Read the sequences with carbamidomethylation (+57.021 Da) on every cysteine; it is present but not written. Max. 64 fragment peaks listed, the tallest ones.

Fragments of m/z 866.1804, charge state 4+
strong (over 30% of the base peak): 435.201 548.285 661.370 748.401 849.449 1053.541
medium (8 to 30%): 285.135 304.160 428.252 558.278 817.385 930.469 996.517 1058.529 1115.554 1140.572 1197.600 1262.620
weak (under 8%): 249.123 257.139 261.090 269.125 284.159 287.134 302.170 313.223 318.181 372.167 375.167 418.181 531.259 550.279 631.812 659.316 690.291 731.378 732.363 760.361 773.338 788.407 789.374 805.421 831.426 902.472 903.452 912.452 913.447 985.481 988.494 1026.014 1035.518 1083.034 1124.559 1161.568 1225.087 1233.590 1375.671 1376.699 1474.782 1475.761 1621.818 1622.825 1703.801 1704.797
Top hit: ALADQCTGLQGFLVFHSFGGGTGSGFTSLLMER
Certainty: 0.90
Close rivals: none
Molecular formula: C153H233N41O47S2
Matched intensity: 70%
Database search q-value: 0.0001
From protein: Tubulin alpha chain (A0ABI7ZIK5)
Location: 181-213
Protein's organism: Felis catus
Observed mass: 3460.692 Da
Residues whose order the peaks leave open: A1-L13, V14-F15, S17-T22, E32-R33
Ions assigned: 304.16 [y2], 435.20 [y3], 548.29 [y4], 661.37 [y5], 748.40 [y6], 849.45 [y7], 996.52 [y8], 1053.54 [y9], 1140.57 [y10], 1197.60 [y11], 1703.80 [y17], 1375.67 [b13], 1621.82 [b15], 1161.57 [b23++], 1233.59 [b25++], 287.13 [y2-NH3], 418.18 [y3-NH3], 531.26 [y4-NH3], 731.38 [y6-NH3], 831.43 [y7-H2O], 1035.52 [y9-H2O], 249.12 [int. FT], 257.14 [int. FH-CO], 261.09 [int. ME], 284.16 [int. TSL-H2O], 285.14 [int. FH], 302.17 [int. TSL], 318.18 [int. GFL], 372.17 [int. FHS], 1622.83 [b15 M+1], 1704.80 [y17 M+1]

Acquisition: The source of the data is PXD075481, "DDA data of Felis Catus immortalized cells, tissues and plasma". Sample organism: Felis catus. The sample: material: brain tissue; health: healthy. Protease used: trypsin. Acquisition: HCD on Q Exactive HF.